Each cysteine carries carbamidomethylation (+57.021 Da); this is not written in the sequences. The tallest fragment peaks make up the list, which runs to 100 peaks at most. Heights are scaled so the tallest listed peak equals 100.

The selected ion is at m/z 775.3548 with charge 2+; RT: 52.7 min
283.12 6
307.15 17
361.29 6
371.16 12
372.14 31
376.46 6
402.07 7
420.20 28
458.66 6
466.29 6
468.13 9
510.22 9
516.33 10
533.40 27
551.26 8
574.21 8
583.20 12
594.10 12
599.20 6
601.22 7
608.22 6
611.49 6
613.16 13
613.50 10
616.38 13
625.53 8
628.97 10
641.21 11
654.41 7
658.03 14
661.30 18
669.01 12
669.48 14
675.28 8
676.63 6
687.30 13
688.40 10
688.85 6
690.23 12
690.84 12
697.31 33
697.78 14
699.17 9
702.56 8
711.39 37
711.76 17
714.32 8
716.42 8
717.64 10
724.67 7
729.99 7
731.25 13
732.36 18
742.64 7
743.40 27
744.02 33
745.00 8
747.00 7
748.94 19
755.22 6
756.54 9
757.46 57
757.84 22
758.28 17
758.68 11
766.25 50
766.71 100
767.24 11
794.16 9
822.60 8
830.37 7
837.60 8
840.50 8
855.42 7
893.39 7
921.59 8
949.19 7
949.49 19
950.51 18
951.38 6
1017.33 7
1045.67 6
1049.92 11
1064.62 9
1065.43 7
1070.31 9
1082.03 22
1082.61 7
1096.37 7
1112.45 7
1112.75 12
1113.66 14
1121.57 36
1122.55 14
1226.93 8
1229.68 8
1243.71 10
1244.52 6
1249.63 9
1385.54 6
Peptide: GVGSQGDGCAQLLCK
Posterior probability: 99%
Not ruled out: none found
Modifications: only the fixed ones; Chemical formula: C61H104N20O23S2; Monoisotopic mass: 1548.7025 Da; Protein: UTP--glucose-1-phosphate uridylyltransferase (AB1Y20_008093, A0AB34IVV8); Position in protein: 313-327
Matched peaks: prec-H2O++ 766.71 | y10 1121.57 | y13++ 697.31 | y3 420.20 | y4 533.40 | y8 949.49 | y6 732.36 | y5 661.30 | y2 307.15 | y10 M+1 1122.55 | b7-H2O 583.20 | y12++ 669.01 | b8-NH3 641.21 | y4-NH3 516.33 | b13 1243.71 | b6-H2O 468.13 | y11 1249.63 | y9 1064.62 | y11++ 625.53 | y6-H2O 714.32 | b7 601.22 | y14++ 747.00 | y9 M+1 1065.43 | b11 1017.33 | b12-H2O 1112.45 | b4-H2O 283.12 | b13 M+1 1244.52 | b14-H2O 1385.54

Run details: Sample origin: Prymnesium parvum. Sample conditions: strain: 12B1; material: lyophilized cell pellet; extract: tryptic peptides (urea/SDS lysate). Protein digestion was performed with trypsin. Spectra from Orbitrap Fusion, fragmentation method CID. Fragment masses are of low resolution, good to about 0.5 m/z.